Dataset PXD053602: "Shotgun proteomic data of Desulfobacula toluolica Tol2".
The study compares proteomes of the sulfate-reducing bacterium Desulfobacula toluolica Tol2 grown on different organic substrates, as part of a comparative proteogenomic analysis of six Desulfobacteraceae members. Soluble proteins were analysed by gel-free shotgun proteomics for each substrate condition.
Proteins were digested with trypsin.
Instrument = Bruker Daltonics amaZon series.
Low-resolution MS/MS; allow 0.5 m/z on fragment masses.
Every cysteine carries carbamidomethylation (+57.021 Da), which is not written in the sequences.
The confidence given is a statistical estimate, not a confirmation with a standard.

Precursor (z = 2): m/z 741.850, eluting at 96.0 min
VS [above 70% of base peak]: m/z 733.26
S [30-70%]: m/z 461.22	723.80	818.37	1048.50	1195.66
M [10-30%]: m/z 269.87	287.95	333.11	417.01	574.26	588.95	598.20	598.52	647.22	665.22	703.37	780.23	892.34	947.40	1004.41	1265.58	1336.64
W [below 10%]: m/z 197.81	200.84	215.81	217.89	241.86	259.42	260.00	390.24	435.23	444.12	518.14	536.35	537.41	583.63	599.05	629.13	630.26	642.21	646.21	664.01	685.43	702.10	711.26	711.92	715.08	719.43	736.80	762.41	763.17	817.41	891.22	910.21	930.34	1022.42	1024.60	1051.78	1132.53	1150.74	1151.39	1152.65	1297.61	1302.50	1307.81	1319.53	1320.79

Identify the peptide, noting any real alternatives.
{"WTFTEDELQDAK": "secure"}

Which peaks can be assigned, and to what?
733.26 (prec-H2O^2); 1195.66 (y10); 818.37 (y7); 1048.50 (y9); 461.22 (y4); 703.37 (y6); 947.40 (y8); 647.22 (b5-H2O); 1004.41 (b8-H2O); 665.22 (b5); 1265.58 (b10); 333.11 (y3); 574.26 (y5); 598.52 (y10^2); 892.34 (b7-NH3); 287.95 (b2); 780.23 (b6); 1336.64 (b11); 1022.42 (b8); 1319.53 (b11-NH3); 444.12 (y4-NH3); 518.14 (b4-H2O); 762.41 (b6-H2O); 930.34 (y8-NH3); 1132.53 (b9-H2O); 536.35 (b4); 685.43 (y6-H2O); 435.23 (b3)

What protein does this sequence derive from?
Aor6: tungsten-containing aldehyde:ferredoxin oxidoreductase (aor6, K0NHX8), residues 562 to 573.

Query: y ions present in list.
y3, y4, y5, y6, y7, y8, y9 and y10.

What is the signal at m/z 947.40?
m/z 947.40: y8, the last 8 residues (EDELQDAK), charge 1+.